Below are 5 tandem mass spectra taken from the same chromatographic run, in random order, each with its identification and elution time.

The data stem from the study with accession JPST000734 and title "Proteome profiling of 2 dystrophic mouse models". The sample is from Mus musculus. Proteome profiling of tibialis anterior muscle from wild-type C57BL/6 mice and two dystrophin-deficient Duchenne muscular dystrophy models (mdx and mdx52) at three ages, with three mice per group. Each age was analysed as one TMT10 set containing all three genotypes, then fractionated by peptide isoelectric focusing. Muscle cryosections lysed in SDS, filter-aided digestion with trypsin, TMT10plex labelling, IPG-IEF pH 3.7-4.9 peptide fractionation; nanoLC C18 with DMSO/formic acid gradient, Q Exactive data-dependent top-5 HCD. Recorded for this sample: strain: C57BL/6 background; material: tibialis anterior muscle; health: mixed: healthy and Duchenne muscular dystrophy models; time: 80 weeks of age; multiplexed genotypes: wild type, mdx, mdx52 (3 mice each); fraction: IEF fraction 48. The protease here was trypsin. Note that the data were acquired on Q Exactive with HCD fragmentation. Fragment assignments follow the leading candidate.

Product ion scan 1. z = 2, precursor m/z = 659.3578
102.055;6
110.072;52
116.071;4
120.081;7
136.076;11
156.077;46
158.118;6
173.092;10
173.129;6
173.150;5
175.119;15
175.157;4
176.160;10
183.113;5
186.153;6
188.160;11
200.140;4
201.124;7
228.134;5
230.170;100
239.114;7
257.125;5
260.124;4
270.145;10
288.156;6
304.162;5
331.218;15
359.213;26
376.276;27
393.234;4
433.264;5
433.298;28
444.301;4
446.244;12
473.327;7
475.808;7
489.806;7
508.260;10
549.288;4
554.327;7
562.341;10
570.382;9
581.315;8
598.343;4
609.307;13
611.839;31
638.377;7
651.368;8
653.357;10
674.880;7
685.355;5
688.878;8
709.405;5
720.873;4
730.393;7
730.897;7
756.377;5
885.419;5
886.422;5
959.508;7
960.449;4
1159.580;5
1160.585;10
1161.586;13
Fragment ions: 376.276 -> y1, 433.298 -> y2, 562.341 -> y3, 709.405 -> y4, 959.508 -> y6, 359.213 -> b1, 446.244 -> b2, 609.307 -> b3, 756.377 -> b4, 885.419 -> b5, 331.218 -> a1, 581.315 -> a3, 102.055 -> immonium E, 120.081 -> immonium F, 136.076 -> immonium Y, 230.170 -> intact tag, 886.422 -> b5 iso1
Call: [TMT6plex]-ESYFEGK[TMT6plex] [99%]
RT: 34.0 min

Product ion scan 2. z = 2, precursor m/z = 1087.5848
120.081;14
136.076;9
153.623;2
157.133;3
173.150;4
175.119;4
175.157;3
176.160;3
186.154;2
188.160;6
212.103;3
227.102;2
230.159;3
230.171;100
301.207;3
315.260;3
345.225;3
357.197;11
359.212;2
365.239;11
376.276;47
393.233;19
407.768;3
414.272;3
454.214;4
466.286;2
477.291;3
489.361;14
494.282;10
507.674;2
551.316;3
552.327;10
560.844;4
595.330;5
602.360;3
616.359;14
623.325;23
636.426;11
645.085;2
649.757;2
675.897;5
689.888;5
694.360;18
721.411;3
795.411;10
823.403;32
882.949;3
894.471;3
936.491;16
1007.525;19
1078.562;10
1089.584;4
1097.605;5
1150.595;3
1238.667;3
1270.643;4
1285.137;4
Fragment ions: 376.276 -> y1, 489.361 -> y2, 636.426 -> y3, 1238.667 -> y9, 393.233 -> b1, 494.282 -> b2, 623.325 -> b3, 694.360 -> b4, 823.403 -> b5, 936.491 -> b6, 1007.525 -> b7, 1078.562 -> b8, 882.949 -> y14-NH3++, 365.239 -> a1, 466.286 -> a2, 595.330 -> a3, 795.411 -> a5, 120.081 -> immonium F, 136.076 -> immonium Y, 230.171 -> intact tag
Call: [TMT6plex]-YTEAEIAAAC[Carbamidomethyl]QTFLK[TMT6plex] [99%]
RT: 53.9 min

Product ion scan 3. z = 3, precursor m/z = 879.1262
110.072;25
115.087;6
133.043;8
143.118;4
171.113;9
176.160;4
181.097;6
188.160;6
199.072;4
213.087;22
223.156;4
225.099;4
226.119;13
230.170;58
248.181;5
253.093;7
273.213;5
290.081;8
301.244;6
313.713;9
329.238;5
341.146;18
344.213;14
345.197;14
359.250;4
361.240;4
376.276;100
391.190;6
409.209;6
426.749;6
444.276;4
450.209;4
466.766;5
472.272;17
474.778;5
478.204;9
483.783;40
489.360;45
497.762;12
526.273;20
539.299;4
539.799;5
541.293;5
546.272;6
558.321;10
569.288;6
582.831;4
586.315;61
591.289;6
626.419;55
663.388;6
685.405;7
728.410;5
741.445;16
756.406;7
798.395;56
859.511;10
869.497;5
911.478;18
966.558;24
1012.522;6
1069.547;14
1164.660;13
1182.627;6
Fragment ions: 376.276 -> y1, 489.360 -> y2, 626.419 -> y3, 313.713 -> y3++, 741.445 -> y4, 869.497 -> y5, 966.558 -> y6, 483.783 -> y6++, 1164.660 -> y8, 582.831 -> y8++, 344.213 -> b1, 472.272 -> b2, 586.315 -> b3, 798.395 -> b5, 911.478 -> b6, 1012.522 -> b7, 1069.547 -> b8, 1182.627 -> b9, 359.250 -> y1-NH3, 474.778 -> y6-H2O++, 569.288 -> b3-NH3, 444.276 -> a2, 558.321 -> a3, 143.118 -> int(GL-CO), 171.113 -> int(GL), 213.087 -> int(PD), 225.099 -> int(DH-CO), 226.119 -> int(PQ), 253.093 -> int(DH), 290.081 -> int(C[Carbamidomethyl]E), 341.146 -> int(PQD), 478.204 -> int(PQDH), 591.289 -> int(PQDHI), 110.072 -> immonium H, 133.043 -> immonium C(cam), 230.170 -> intact tag
Call: [TMT6plex]-NQNPDLTGLC[Carbamidomethyl]EPTPQDHIK[TMT6plex] [99%]
RT: 37.8 min

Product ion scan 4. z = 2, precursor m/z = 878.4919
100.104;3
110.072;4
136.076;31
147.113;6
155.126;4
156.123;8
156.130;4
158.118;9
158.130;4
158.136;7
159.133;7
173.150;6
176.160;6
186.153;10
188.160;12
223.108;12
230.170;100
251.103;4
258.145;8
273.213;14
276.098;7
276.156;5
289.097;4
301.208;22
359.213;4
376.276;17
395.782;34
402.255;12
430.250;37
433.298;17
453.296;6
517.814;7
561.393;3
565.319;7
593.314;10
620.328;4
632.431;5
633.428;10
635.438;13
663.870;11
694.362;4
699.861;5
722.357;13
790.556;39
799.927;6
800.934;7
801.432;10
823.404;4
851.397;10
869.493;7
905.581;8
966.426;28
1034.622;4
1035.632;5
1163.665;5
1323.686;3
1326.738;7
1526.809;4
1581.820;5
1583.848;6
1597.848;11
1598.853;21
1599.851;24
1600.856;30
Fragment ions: 376.276 -> y1, 433.298 -> y2, 790.556 -> y3, 905.581 -> y4, 453.296 -> y4++, 1034.622 -> y5, 517.814 -> y5++, 1163.665 -> y6, 1326.738 -> y7, 663.870 -> y7++, 301.208 -> b1, 430.250 -> b2, 593.314 -> b3, 722.357 -> b4, 851.397 -> b5, 966.426 -> b6, 1323.686 -> b7, 273.213 -> a1, 402.255 -> a2, 565.319 -> a3, 694.362 -> a4, 823.404 -> a5, 869.493 -> p-H2O++, 136.076 -> immonium Y, 230.170 -> intact tag, 1035.632 -> y5 iso1
Call: [TMT6plex]-AEYEEDK[TMT6plex]GK[TMT6plex] [99%]
RT: 21.7 min

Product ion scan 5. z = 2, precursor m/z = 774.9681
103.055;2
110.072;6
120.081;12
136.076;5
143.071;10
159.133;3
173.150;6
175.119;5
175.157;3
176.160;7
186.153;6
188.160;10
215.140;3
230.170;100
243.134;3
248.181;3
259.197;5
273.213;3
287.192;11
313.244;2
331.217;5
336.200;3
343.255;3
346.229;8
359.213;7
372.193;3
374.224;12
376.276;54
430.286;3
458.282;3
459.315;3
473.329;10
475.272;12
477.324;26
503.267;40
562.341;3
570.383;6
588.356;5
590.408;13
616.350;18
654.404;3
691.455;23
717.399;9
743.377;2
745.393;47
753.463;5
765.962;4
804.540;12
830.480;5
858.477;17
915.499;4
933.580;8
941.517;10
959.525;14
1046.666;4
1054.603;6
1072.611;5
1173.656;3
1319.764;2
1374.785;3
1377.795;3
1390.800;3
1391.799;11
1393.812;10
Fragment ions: 376.276 -> y1, 477.324 -> y2, 590.408 -> y3, 691.455 -> y4, 804.540 -> y5, 933.580 -> y6, 1046.666 -> y7, 588.356 -> y8++, 287.192 -> b1, 374.224 -> b2, 503.267 -> b3, 616.350 -> b4, 745.393 -> b5, 858.477 -> b6, 959.525 -> b7, 1072.611 -> b8, 1173.656 -> b9, 459.315 -> y2-H2O, 941.517 -> b7-H2O, 1054.603 -> b8-H2O, 259.197 -> a1, 346.229 -> a2, 475.272 -> a3, 717.399 -> a5, 830.480 -> a6, 765.962 -> p-H2O++, 215.140 -> int(IT), 243.134 -> int(EL), 230.170 -> intact tag
Call: [TMT6plex]-GSELEITLTK[TMT6plex] [99%]
RT: 47.4 min